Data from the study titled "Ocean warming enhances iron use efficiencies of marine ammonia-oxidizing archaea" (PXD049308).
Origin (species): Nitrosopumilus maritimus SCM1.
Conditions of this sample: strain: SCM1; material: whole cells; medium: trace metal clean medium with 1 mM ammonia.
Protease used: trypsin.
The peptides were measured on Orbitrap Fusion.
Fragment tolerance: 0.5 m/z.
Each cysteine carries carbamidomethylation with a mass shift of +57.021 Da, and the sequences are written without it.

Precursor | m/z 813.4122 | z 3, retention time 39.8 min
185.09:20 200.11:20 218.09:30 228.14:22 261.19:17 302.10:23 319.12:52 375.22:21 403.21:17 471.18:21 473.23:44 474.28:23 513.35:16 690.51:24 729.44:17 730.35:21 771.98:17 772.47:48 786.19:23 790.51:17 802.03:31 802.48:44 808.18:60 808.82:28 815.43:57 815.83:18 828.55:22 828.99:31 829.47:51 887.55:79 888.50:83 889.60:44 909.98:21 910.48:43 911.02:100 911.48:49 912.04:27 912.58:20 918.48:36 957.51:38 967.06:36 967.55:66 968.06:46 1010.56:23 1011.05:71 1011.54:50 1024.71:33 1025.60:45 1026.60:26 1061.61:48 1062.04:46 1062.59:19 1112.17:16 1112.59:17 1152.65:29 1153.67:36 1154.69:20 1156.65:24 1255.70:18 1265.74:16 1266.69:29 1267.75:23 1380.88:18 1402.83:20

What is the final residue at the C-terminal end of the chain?
Arginine (R)

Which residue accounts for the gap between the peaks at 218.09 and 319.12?
The match is threonine (T): gap 101.03, residue mass 101.05.

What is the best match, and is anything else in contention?
CGTTSLYNYLIQHPQILSSSR
Estimated probability: 0.99

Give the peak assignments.
887.55 -> y8+ | 319.12 -> b3+ | 910.48 -> y15++ | 1024.71 -> y9+ | 218.09 -> b2+ | 1152.65 -> y10+ | 828.55 -> y14++ | 200.11 -> b2-H2O+ | 790.51 -> y7+ | 1265.74 -> y11+

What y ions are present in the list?
y7, y8, y9, y10, y11, y14 and y15.

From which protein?
Sulfotransferase (Nmar_0166, A9A1U1), residues 39 to 59.

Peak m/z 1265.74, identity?
For m/z 1265.74, the assignment is y11+: the last 11 residues (IQHPQILSSSR), charge 1+.